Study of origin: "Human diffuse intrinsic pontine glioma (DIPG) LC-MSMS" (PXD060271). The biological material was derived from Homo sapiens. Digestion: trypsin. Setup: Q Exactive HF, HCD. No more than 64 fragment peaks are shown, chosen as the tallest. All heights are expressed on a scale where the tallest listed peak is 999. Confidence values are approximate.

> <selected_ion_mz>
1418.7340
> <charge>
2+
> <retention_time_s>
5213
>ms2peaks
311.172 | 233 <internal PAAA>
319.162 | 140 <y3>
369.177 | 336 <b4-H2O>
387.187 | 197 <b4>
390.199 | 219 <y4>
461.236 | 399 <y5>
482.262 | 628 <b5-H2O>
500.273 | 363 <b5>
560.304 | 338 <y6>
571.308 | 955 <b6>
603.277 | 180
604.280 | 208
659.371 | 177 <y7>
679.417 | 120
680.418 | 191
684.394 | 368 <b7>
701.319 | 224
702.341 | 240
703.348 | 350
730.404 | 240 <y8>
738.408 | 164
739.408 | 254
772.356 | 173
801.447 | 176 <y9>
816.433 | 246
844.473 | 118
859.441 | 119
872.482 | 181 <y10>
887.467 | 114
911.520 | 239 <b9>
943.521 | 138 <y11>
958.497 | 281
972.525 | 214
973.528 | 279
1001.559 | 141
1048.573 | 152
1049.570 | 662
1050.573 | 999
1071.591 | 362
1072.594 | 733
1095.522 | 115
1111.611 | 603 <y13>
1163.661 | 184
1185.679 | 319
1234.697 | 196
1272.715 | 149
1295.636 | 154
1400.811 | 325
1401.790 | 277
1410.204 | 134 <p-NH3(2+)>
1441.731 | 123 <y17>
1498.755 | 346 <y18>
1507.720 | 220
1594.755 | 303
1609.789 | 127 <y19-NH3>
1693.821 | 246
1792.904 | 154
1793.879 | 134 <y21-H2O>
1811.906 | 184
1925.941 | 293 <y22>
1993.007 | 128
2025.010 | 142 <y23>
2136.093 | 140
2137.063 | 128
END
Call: [+42.0106]-ATATIALQVNGQQGGGSEPAAAAAVVAAGDK
Certainty: 99%
Modifications: acetylation on the N-terminus; Elemental formula: C119H198N36O44; Precursor mass error: +6.1 ppm; Intensity explained: 43%; Backbone bonds with an ion: 18 of 30; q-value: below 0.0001; Protein: Poly(U)-binding-splicing factor PUF60 (PUF60, Q9UHX1); Location: 2-32; Residues the ladder does not order: A1-T4, N10-Q13, G15-E18, P19-A20, G29-K31